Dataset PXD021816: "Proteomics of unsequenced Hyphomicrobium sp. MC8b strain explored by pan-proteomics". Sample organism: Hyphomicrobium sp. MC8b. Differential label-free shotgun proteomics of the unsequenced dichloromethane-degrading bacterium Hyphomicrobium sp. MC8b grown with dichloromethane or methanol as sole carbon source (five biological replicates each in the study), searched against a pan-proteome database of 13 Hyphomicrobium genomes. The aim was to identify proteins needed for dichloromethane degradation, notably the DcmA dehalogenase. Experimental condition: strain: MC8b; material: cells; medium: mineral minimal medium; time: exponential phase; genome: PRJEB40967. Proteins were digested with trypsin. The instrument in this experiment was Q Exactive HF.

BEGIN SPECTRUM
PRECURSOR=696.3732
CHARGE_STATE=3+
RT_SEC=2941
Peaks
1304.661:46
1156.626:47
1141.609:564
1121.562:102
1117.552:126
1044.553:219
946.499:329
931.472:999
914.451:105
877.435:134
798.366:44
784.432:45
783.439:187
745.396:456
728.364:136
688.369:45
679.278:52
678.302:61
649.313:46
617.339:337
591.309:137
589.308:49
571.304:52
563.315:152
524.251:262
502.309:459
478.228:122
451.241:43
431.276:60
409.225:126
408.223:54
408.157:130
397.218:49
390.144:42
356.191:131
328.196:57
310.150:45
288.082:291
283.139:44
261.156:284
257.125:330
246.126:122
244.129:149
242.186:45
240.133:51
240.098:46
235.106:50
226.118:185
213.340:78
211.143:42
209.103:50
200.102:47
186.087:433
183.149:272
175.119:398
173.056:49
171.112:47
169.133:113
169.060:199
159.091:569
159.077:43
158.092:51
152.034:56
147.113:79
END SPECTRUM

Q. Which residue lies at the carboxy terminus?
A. The residue is arginine (R).

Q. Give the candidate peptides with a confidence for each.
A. GQAVLKDAYPIWQDAQKR, confident

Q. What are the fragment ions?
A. a2 158.092, immonium W 159.091, b2-NH3 169.060, int(AV) 171.112, y1 175.119, int(PI-CO) 183.149, b2 186.087, int(QA) 200.102, int(PI) 211.143, int(AY) 235.106, b3-NH3 240.098, int(LK) 242.186, int(KD) 244.129, b3 257.125, a4 328.196, b4 356.191, y3 431.276, int(KDAY) 478.228, y4 502.309, y9 2+ 571.304, y5 617.339, y11 2+ 688.369, y6-NH3 728.364, y6 745.396, b8 783.439, y7-NH3 914.451, y7 931.472, b9 946.499, y8 1044.553, y9 1141.609, b11 1156.626, y10 1304.661

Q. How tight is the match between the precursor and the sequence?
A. By calculation the m/z is 696.3726, which means an error of +0.9 ppm.

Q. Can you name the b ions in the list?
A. b2, b3, b4, b8, b9 and b11.

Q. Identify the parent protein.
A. MarR family transcriptional regulator (HYPDE_30283, N0BB21, Hyphomicrobium denitrificans), residues 118 to 135.